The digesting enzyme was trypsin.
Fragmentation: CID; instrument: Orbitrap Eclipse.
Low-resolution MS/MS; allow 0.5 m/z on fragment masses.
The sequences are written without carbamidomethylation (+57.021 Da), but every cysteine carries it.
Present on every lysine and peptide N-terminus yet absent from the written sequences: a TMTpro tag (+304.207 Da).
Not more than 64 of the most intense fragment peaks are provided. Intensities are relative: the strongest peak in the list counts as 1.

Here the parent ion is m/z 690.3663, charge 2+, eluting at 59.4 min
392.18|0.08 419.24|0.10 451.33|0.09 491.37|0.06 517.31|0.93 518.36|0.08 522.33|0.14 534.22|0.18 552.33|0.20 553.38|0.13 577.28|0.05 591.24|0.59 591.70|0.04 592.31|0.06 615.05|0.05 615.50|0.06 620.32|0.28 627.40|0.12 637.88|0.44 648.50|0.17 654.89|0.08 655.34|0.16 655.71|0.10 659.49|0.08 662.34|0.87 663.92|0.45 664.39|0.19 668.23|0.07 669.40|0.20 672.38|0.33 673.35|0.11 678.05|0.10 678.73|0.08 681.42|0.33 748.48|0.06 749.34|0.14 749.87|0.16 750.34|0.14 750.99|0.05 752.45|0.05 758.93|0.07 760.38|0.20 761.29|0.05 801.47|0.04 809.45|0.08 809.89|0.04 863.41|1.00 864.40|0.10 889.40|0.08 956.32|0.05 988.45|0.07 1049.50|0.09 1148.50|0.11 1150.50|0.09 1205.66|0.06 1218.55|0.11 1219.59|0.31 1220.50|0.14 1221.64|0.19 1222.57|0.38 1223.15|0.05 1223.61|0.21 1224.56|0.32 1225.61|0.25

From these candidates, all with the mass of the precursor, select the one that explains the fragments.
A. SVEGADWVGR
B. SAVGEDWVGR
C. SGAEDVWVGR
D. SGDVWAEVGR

Choice A, SVEGADWVGR. Count the b and y ions that match: 12 for A, 9 for B, 7 for C and 5 for D.

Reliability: 0.99
Fragment matches: {"b1+": 392.18, "b2+": 491.37, "y4+": 517.31, "y4+ iso1": 518.36, "b3+": 620.32, "b4-H2O+": 659.49, "p-H2O++": 681.42, "b5+": 748.48, "y7+": 760.38, "y7+ iso1": 761.29, "b6+": 863.41, "b6+ iso1": 864.40, "y8+": 889.40, "y9+": 988.45, "b7+": 1049.50, "b8+": 1148.50, "b9+": 1205.66}